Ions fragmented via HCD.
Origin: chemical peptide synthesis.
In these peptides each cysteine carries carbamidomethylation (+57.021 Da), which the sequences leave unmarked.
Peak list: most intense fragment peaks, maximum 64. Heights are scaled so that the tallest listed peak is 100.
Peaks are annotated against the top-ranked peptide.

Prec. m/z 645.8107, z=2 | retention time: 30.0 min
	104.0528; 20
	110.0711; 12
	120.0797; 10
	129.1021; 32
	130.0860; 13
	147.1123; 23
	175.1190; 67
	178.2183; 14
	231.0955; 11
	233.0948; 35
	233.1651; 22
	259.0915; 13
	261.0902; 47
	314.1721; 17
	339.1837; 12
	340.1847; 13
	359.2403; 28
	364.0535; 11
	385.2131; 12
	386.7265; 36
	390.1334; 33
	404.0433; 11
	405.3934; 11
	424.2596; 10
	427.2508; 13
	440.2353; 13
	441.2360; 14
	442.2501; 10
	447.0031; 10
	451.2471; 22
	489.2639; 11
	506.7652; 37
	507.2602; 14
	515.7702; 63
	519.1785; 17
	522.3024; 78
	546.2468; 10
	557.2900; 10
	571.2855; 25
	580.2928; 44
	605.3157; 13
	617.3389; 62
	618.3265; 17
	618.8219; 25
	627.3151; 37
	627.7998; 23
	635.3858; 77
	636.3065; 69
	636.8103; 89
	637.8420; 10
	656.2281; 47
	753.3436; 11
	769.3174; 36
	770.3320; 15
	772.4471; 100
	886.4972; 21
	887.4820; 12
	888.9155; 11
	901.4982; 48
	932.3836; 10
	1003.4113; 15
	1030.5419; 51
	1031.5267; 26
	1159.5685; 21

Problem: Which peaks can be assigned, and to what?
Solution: 175.1190 -> y1; 359.2403 -> y3; 522.3024 -> y4; 635.3858 -> y5; 772.4471 -> y6; 386.7265 -> y6^2; 901.4982 -> y7; 451.2471 -> y7^2; 1030.5419 -> y8; 515.7702 -> y8^2; 1159.5685 -> y9; 580.2928 -> y9^2; 261.0902 -> b2; 390.1334 -> b3; 519.1785 -> b4; 656.2281 -> b5; 769.3174 -> b6; 932.3836 -> b7; 1003.4113 -> b8; 442.2501 -> y7-H2O^2; 506.7652 -> y8-H2O^2; 507.2602 -> y8-NH3^2; 571.2855 -> y9-H2O^2; 233.0948 -> a2; 636.8103 -> parent-H2O^2; 231.0955 -> int. EE-CO; 259.0915 -> int. EE; 104.0528 -> immonium M; 110.0711 -> immonium H

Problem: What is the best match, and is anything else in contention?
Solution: MEEEHLYALR 0.99

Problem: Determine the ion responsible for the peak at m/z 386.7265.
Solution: m/z 386.7265 is y6^2: the last 6 residues (HLYALR), charge 2+.

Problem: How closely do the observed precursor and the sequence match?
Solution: We calculate m/z 645.8110, so the error is -0.4 ppm.

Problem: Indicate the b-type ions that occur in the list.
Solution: b2, b3, b4, b5, b6, b7 and b8.